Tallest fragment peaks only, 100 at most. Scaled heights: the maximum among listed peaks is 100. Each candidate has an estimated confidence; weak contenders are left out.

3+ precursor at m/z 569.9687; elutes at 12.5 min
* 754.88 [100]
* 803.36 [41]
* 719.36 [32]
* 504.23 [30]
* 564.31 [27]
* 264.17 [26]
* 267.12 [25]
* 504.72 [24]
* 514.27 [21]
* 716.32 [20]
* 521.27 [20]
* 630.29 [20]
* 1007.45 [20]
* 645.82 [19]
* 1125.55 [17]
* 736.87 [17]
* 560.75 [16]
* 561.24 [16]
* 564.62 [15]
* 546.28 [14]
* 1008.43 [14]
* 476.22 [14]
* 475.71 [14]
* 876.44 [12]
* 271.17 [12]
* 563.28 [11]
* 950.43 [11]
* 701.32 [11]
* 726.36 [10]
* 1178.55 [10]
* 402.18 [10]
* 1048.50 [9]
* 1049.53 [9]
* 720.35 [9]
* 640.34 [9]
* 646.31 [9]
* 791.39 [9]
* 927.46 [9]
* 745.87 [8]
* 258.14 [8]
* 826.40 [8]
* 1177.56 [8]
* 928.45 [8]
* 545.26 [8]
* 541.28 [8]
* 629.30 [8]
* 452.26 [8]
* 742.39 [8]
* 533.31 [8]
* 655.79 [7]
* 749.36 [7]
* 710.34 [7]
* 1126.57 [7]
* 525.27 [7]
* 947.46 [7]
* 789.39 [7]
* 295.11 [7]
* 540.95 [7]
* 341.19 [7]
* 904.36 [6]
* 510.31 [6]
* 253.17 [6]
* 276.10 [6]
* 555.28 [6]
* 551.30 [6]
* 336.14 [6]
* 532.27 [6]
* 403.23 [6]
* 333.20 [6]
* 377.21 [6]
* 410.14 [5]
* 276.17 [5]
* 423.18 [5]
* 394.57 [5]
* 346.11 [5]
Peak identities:
* 253.17 = b3-H2O
* 258.14 = y2-NH3
* 271.17 = b3
* 403.23 = y4
* 514.27 = y5-H2O
* 532.27 = y5
* 645.82 = y12 2+
* 719.36 = y13 2+
* 745.87 = y14-H2O 2+
* 754.88 = y14 2+
* 876.44 = y8
* 947.46 = y9
* 1177.56 = y11
Proposed peptide: AKAFLETASKEEGAQK
Estimated confidence: 99%
PTMs: none; Calculated monoisotopic mass: 1706.8839 Da; Explained intensity: 26%; Cleavages seen: 8 of 15; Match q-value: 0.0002; From protein: Peptidyl-prolyl cis-trans isomerase (MXAN_7110, Q1CWK0); Residues: 114-129; Protein's organism: Myxococcus xanthus; Neutral mass: 1706.884 Da; Residues whose order the peaks leave open: A1-K2, E6-T7, S9-E11, G13-K16

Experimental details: The sample material stems from Myxococcus xanthus DK 1622. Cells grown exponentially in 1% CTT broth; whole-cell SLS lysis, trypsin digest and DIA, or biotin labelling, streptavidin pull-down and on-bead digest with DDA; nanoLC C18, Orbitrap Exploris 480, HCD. Proteins were digested with trypsin. Measured on Orbitrap Exploris 480 (HCD).